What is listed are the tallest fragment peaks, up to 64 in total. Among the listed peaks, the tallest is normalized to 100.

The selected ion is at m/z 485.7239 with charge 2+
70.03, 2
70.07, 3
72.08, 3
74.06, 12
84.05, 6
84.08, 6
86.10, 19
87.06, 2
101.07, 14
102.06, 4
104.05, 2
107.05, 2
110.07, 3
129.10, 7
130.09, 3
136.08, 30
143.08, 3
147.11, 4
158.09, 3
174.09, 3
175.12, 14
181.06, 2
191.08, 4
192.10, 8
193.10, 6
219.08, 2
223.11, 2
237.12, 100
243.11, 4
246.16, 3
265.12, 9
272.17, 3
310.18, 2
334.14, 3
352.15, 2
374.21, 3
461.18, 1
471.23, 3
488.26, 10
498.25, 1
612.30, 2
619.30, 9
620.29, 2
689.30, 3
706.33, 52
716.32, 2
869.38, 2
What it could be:
1) TYSMNQAR | 0.99
PTMs: none
Calculated mass: 969.4338 Da
Error: -0.6 ppm
Bonds covered: 6 of 7
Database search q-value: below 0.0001
Fragment assignments: a1 74.06, immonium Q-NH3 84.05, immonium N 87.06, immonium Q 101.07, immonium M 104.05, immonium Y 136.08, y1-NH3 158.09, y1 175.12, int(SM-CO) 191.08, int(SM) 219.08, a2 237.12, int(NQ) 243.11, y2 246.16, b2 265.12, b3-H2O 334.14, b3 352.15, y3 374.21, int(SMNQ) 461.18, y4-NH3 471.23, y4 488.26, y5 619.30, y6-NH3 689.30, y6 706.33

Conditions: Material from Glycine max was analysed. The sample was digested using trypsin. Instrument for these spectra: Q Exactive HF.